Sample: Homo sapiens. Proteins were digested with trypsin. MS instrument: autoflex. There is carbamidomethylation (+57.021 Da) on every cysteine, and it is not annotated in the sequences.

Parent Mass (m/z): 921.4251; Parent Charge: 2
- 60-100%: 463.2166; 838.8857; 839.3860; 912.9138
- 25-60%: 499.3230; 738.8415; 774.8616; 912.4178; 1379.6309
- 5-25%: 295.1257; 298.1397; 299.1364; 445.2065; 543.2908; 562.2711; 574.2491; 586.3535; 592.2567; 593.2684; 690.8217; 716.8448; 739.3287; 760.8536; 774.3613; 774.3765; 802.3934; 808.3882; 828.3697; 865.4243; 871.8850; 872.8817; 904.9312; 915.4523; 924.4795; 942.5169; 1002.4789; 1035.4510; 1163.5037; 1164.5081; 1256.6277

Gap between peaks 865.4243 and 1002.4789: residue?
The residue matching the gap of 137.0546 is histidine (H), residue mass 137.0589.

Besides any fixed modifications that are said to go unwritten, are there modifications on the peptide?
No, there is none to report.

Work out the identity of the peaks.
463.2166 = y4; 839.3860 = b16++ iso1; 838.8857 = b16++; 912.9138 = p-NH3++; 912.4178 = p-H2O++; 1379.6309 = b13; 738.8415 = b14++; 739.3287 = y6; 592.2567 = y5; 808.3882 = b8; 828.3697 = y15++; 298.1397 = int(EPA); 295.1257 = y2; 1164.5081 = y10 iso1; 574.2491 = y5-H2O; 1163.5037 = y10; 1002.4789 = b10; 445.2065 = y4-H2O; 871.8850 = y16++; 865.4243 = b9; 774.3613 = b15++

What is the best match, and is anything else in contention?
{"VSGQGLHEGHTFEPAEF": "99%"}

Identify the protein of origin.
Filamin-A (FLNA, P21333), residues 2052 to 2068.